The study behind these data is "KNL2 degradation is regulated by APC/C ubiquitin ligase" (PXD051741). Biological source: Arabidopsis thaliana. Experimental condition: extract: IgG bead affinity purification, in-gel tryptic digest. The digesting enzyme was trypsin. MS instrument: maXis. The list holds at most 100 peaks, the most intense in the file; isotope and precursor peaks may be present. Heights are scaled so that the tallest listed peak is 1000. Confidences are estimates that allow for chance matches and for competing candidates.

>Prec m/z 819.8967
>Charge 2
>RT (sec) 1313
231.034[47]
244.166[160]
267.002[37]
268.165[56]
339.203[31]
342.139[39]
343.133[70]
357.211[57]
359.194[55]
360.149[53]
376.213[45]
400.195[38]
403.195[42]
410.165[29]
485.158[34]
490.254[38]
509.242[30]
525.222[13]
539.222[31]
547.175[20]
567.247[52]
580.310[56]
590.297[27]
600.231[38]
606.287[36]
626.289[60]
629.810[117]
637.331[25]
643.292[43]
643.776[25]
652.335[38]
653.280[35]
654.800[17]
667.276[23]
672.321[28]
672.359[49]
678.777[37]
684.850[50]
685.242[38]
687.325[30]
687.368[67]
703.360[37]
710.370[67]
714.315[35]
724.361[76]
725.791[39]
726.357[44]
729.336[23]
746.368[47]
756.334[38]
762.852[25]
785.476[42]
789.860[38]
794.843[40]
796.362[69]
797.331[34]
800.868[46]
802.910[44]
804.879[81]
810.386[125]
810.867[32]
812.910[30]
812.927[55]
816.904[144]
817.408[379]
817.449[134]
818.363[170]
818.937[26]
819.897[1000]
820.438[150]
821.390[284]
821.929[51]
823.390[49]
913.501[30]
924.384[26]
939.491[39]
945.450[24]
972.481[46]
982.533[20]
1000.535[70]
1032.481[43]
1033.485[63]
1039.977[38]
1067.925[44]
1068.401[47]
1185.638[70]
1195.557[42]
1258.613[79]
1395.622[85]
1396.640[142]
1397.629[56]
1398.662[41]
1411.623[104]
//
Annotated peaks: 819.90 p++, 244.17 y2, 1411.62 y12, 1395.62 b12, 687.37 y6, 357.21 b3, 359.19 y3, 823.39 b7, 1032.48 y9, 403.20 b7-H2O++, 1195.56 y10, 400.20 y7-NH3++, 339.20 b3-H2O, 945.45 y8
Call: VKESYSEESIQDPK
Match confidence: 99%
Mods: none; Formula: C70H111N17O28; Monoisotopic mass: 1637.7784 Da; Intensity explained: 28%; Bonds covered: 9 of 13; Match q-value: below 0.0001; Precursor neutral mass: 1637.779 Da; Order not shown by the fragments: V1-K2, S9-Q11, P13-K14